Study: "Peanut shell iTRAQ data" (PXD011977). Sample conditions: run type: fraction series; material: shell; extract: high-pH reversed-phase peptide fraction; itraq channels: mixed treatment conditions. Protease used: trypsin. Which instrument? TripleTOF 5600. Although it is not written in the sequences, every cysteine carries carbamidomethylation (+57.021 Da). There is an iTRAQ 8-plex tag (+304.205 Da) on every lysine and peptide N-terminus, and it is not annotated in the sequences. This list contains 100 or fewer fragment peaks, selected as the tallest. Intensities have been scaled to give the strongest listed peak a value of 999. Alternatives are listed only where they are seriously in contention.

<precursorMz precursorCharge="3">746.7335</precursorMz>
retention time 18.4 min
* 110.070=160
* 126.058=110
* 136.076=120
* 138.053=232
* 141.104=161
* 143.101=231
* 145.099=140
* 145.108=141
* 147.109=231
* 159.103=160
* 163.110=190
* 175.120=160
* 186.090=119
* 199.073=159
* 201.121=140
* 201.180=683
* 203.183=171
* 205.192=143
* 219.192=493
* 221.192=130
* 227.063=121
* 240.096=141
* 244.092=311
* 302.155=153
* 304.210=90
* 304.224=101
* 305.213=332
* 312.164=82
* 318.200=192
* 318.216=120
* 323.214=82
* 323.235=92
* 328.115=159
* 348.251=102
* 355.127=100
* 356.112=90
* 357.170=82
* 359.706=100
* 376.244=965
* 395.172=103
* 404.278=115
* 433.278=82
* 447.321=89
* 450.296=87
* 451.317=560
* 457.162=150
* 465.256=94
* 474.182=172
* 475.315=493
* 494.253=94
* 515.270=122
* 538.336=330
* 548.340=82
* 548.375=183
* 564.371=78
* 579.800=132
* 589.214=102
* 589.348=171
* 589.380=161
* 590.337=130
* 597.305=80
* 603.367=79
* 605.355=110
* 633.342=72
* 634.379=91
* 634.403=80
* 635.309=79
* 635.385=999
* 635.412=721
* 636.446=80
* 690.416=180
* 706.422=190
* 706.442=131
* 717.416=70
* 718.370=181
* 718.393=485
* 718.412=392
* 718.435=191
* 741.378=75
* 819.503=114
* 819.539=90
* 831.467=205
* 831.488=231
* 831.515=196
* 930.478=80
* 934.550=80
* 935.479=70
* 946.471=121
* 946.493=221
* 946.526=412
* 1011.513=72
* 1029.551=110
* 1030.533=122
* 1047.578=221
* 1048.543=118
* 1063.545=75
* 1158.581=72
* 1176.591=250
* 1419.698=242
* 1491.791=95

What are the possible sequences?
  AVNELDTEQDLAPSK 0.99

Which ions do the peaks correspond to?
y1	451.317
y3	635.412
y3²⁺	318.200
y4	706.442
y5	819.539
y6	934.550
b1	376.244
b2	475.315
b4	718.412
b5	831.488
b6	946.526
b7	1047.578
b8	1176.591
b10	1419.698
b7-H2O	1029.551
b7-NH3	1030.533
b8-H2O	1158.581
a1	348.251
a2	447.321
internal DTEQ	474.182
tag ion	305.213

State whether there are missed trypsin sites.
Zero missed sites.

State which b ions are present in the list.
b1, b2, b4, b5, b6, b7, b8 and b10.